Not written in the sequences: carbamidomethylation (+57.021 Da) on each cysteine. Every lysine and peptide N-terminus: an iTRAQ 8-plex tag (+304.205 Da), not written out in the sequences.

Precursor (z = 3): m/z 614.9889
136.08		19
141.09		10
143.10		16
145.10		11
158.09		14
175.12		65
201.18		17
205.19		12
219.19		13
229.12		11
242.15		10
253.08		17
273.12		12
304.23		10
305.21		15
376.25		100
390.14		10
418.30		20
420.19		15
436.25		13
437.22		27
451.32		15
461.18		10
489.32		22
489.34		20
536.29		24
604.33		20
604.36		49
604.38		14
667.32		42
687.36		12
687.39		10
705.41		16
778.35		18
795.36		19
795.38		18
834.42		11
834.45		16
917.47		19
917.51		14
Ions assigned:
y1-NH3: 158.09
y1: 175.12
internal-LQ: 242.15
y2-NH3: 273.12
b1: 376.25
y3-NH3: 420.19
y3: 437.22
b2: 489.34
y4: 536.29
b3: 604.36
y5: 667.32
b4-H2O: 687.39
b4: 705.41
y6-NH3: 778.35
y6: 795.38
b5: 834.45
b6-H2O: 917.47
Peptide call: AIDTETLQMVFDR
ID confidence: confident
Competing matches: none found
Modified residues: only the fixed ones
Calculated monoisotopic mass: 1841.9500 Da
Precursor mass error: -2.8 ppm
Intensity explained: 59%
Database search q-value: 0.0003
Source protein: DExD/H-box helicase 60 (DDX60, A0ABI7WU05)
Residues: 1228-1240
Organism: Felis catus
Observed mass: 1841.945 Da

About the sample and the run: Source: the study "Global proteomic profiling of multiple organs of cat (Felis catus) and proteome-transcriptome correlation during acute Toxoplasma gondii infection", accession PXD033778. The sample was obtained from Felis catus. The sample: time: 7 days post-infection. Cleaved with trypsin. The data come from TripleTOF 5600.